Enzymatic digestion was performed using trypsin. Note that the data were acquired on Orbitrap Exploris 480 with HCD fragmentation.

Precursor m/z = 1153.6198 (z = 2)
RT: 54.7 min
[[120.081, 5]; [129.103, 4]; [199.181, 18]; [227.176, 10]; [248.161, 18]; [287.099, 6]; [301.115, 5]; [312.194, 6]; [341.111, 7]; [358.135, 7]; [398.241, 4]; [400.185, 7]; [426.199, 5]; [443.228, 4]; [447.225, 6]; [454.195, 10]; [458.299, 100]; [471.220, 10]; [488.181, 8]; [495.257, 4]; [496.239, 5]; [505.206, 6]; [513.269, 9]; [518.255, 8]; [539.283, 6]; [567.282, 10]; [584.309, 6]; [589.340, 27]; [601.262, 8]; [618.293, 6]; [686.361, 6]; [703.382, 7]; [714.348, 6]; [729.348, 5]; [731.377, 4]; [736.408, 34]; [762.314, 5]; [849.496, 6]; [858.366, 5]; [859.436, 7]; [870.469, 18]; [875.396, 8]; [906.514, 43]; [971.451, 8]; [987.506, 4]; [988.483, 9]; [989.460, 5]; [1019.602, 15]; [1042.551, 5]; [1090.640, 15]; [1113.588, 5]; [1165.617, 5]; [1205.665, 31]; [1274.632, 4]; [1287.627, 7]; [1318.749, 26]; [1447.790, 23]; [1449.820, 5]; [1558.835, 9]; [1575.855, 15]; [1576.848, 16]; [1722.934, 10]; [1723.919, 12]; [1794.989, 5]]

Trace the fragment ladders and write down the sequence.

With a charge of 2+, the precursor at m/z 1153.6198 amounts to 2305.225 Da as a neutral molecule.

y series from the C-terminal end, starting value H2O + H+ (19.018):
y2 248.161: +229.143 = a gap, perhaps K + T
y4 458.299: +210.138 = a gap, perhaps L/I + P
y5 589.340: +131.041 = M
y6 736.408: +147.068 = F
y7 849.496: +113.088 = L/I
y8 906.514: +57.018 = G
y9 1019.602: +113.088 = L/I
y10 1090.640: +71.038 = A
y11 1205.665: +115.025 = D
y12 1318.749: +113.084 = L/I
y13 1447.790: +129.041 = E
y14 1575.855: +128.065 = Q
y15 1722.934: +147.079 = F
Step from the last y ion to MH+: 583.30 = a gap that this step does not resolve

b series, reading in from the N-terminus, initial value a proton (1.007):
b2 227.176: +226.169 = maybe L/I + L/I
b4 398.241: +171.065 = a gap, perhaps G + N
b5 513.269: +115.028 = D
b6 584.309: +71.040 = A
b7 731.377: +147.068 = F
b8 859.436: +128.059 = Q
b9 988.483: +129.047 = E
b? 1287.627: +299.144 = a gap, perhaps L/I + W

What the steps support is <gap 226.169><gap 171.065>DAFQELDALGLFM<gap 210.138><gap 229.143>; they leave the rest open. Mass does not tell L from I, so L stands for either.

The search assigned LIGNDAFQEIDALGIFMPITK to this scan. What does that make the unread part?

Gap 226.169 -> LI (226.168)
Gap 171.065 -> GN (171.064)
Gap 210.138 -> PI (210.137)
Gap 229.143 -> TK (229.143)
The whole peptide comes to 2305.203 Da, against 2305.225 measured.

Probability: 0.99
Fragment ions: imm F at 120.081; y1-H2O at 129.103; a2 at 199.181; b2 at 227.176; y2 at 248.161; int GND at 287.099; int NDA at 301.115; int PIT at 312.194; int GNDA at 358.135; b4 at 398.241; int IGND at 400.185; y4 at 458.299; b5-H2O at 495.257; b5-NH3 at 496.239; b5 at 513.269; b6-NH3 at 567.282; b6 at 584.309; y5 at 589.340; a7 at 703.382; b7-NH3 at 714.348; b7 at 731.377; y6 at 736.408; y7 at 849.496; b8 at 859.436; y8 at 906.514; b9-NH3 at 971.451; b9 at 988.483; y9 at 1019.602; y10 at 1090.640; y11 at 1205.665; b12 at 1287.627; y12 at 1318.749; y13 at 1447.790; y14-NH3 at 1558.835; y14 at 1575.855; y14 M+1 at 1576.848; y15 at 1722.934